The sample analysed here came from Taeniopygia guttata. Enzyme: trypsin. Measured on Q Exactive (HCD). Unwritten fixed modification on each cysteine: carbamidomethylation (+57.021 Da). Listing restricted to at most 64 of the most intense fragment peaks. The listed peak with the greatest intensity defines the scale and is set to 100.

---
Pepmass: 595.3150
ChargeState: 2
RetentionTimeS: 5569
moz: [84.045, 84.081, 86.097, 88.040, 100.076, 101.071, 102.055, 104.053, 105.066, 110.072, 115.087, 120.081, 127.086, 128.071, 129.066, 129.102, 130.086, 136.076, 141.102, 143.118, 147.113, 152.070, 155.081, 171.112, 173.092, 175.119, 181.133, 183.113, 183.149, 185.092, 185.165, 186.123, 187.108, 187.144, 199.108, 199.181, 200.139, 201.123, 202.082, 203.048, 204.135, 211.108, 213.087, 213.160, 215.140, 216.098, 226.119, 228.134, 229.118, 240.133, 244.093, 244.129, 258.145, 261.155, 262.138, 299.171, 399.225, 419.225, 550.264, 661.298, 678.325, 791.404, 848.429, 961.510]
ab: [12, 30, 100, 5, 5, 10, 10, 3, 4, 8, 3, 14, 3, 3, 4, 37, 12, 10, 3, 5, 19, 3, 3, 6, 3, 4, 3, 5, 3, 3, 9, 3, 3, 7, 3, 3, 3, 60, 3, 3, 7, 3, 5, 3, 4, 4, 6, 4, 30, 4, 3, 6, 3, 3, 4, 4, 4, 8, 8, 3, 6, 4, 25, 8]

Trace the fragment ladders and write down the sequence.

Precursor m/z 595.3150 at 2+ works out to 1188.615 Da neutral mass.

Beginning at water plus a proton (19.018), read the y ions from the C-terminus:
y1 147.113: +128.095 = K
y2 261.155: +114.042 = N
y4 419.225: +158.070 = maybe A + S, or G + T; order not shown
y5 550.264: +131.039 = M
y6 678.325: +128.061 = Q
y7 791.404: +113.079 = L/I
y8 848.429: +57.025 = G
y9 961.510: +113.081 = L/I
Last y ion to MH+: 228.11 = maybe D + L/I, or E + V, or M + P; order not shown

From the N-terminus, the b series, with one proton (1.007) as its origin:
b2 229.118: +228.111 = maybe D + L/I, or E + V, or M + P; order not shown
b4 399.225: +170.107 = maybe A + V, or G + L/I; order not shown

Result: <gap 228.111>LGLQM<gap 158.070>NK, incomplete where a mass is shown. L = Leu or Ile.

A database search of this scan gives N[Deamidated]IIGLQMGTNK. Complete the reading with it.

228.111 = N[Deamidated]I (calculated 228.111)
158.070 = GT (calculated 158.069)
The peptide's calculated mass is 1188.617 Da.

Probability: 0.99
Ions assigned: 84.045 Imm-Q-NH3; 84.081 Imm-K-NH3; 86.097 Imm-L/I; 88.040 a(1); 101.071 Imm-Q; 104.053 Imm-M; 129.102 y(1)-H2O; 130.086 y(1)-NH3; 143.118 internal-IG-CO; 147.113 y(1); 171.112 internal-IG; 201.123 a(2); 211.108 b(2)-H2O; 216.098 internal-TN; 229.118 b(2); 244.129 y(2)-NH3; 261.155 y(2); 299.171 internal-GLQ; 399.225 b(4); 419.225 y(4); 550.264 y(5); 661.298 y(6)-NH3; 678.325 y(6); 791.404 y(7); 848.429 y(8); 961.510 y(9)